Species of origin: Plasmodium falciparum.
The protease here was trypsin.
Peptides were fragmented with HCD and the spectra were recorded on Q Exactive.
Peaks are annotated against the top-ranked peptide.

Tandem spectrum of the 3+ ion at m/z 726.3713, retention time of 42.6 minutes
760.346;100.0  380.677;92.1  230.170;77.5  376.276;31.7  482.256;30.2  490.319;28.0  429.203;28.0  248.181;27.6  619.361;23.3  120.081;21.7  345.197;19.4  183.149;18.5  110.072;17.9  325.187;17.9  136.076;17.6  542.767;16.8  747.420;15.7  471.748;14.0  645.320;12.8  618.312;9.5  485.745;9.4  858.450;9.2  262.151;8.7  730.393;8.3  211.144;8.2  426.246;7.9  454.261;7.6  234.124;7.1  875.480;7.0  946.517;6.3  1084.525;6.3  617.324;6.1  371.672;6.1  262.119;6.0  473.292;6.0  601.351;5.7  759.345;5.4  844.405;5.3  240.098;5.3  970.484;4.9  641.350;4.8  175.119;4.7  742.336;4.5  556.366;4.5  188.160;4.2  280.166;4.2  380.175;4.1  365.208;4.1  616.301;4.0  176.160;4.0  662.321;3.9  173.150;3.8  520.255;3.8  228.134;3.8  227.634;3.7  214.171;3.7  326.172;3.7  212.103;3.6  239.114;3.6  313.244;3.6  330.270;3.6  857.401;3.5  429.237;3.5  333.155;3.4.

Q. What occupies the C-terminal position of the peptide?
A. K, that is, lysine.

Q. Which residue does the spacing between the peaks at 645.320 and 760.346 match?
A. The separation is 115.026, consistent with aspartate (D) at residue mass 115.027.

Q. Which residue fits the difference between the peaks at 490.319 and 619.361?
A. Peak-to-peak difference 129.042; matches glutamate (E), residue mass 129.043.

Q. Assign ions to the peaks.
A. 110.072 imm(H); 120.081 imm(F); 136.076 imm(Y); 183.149 PL-CO internal; 211.144 PL internal; 228.134 LN internal; 230.170 whole tag; 234.124 NF-CO internal; 262.119 NF internal; 325.187 PLN internal; 326.172 DPL internal; 333.155 NFA internal; 345.197 b1; 365.208 y4-H2O²⁺; 371.672 b4-H2O²⁺; 376.276 y1; 380.677 b4²⁺; 429.203 b5²⁺; 429.237 y5-H2O²⁺; 454.261 a2; 473.292 y2-NH3; 482.256 b2; 485.745 b6²⁺; 490.319 y2; 542.767 b7²⁺; 601.351 y3-H2O; 616.301 b8²⁺; 617.324 a3; 619.361 y3; 645.320 b3; 730.393 y4-NH3; 742.336 b4-H2O; 747.420 y4; 760.346 b4; 844.405 b12²⁺; 857.401 b5; 858.450 y5-NH3; 875.480 y5; 946.517 y6; 970.484 b6; 1084.525 b7

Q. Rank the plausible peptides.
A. (+229.16)-DHYDPLNFAQQENK(+229.16) (firm, 99%)